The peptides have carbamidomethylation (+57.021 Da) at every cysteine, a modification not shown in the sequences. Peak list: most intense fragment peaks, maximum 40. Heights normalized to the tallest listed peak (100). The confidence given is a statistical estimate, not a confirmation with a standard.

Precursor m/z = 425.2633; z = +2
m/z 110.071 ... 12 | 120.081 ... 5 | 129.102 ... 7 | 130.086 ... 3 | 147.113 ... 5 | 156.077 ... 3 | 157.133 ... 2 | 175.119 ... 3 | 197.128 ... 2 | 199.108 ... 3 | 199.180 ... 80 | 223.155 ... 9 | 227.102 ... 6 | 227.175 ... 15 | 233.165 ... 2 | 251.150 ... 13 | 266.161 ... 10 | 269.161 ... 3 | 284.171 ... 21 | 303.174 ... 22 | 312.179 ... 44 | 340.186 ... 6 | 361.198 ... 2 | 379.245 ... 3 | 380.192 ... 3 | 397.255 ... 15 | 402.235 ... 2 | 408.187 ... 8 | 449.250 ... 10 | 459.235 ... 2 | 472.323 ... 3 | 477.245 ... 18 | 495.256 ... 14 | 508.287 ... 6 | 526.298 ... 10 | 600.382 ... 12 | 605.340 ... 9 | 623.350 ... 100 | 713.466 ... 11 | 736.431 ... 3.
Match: LLPELHK
Match confidence: almost certain
Mods: none
Elemental formula: C40H68N10O10
Calculated mass: 848.5120 Da
Precursor error: +0.1 ppm
Share of listed intensity explained: 84%
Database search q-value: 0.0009
Protein match: Long-chain fatty acid transport protein 4 (SLC27A4, Q6P1M0)
Precursor neutral mass: 848.512 Da
Order not shown by the fragments: none
Peak labels:
m/z 110.071 ... 12 <imm(H)> | 120.081 ... 5 <none> | 129.102 ... 7 <y1-H2O> | 130.086 ... 3 <y1-NH3> | 147.113 ... 5 <y1> | 156.077 ... 3 <none> | 157.133 ... 2 <none> | 175.119 ... 3 <none> | 197.128 ... 2 <none> | 199.108 ... 3 <int. PE-CO> | 199.180 ... 80 <a2> | 223.155 ... 9 <int. LH-CO> | 227.102 ... 6 <int. PE> | 227.175 ... 15 <b2> | 233.165 ... 2 <none> | 251.150 ... 13 <int. LH> | 266.161 ... 10 <y2-H2O> | 269.161 ... 3 <none> | 284.171 ... 21 <y2> | 303.174 ... 22 <y5-H2O(2+)> | 312.179 ... 44 <y5(2+)> | 340.186 ... 6 <int. LPE> | 361.198 ... 2 <none> | 379.245 ... 3 <y3-H2O> | 380.192 ... 3 <int. ELH> | 397.255 ... 15 <y3> | 402.235 ... 2 <none> | 408.187 ... 8 <none> | 449.250 ... 10 <none> | 459.235 ... 2 <none> | 472.323 ... 3 <none> | 477.245 ... 18 <int. PELH> | 495.256 ... 14 <none> | 508.287 ... 6 <y4-H2O> | 526.298 ... 10 <y4> | 600.382 ... 12 <none> | 605.340 ... 9 <y5-H2O> | 623.350 ... 100 <y5> | 713.466 ... 11 <none> | 736.431 ... 3 <y6>.

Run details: Sample from Homo sapiens. Conditions of this sample: strain: U2OS; material: cells; genotype: overexpression of TMEM55B-GFP; extract: GFP immunoprecipitation, gel bands. The peptides result from digestion with trypsin. Instrument used: Orbitrap Fusion Lumos. Fragmentation used: HCD.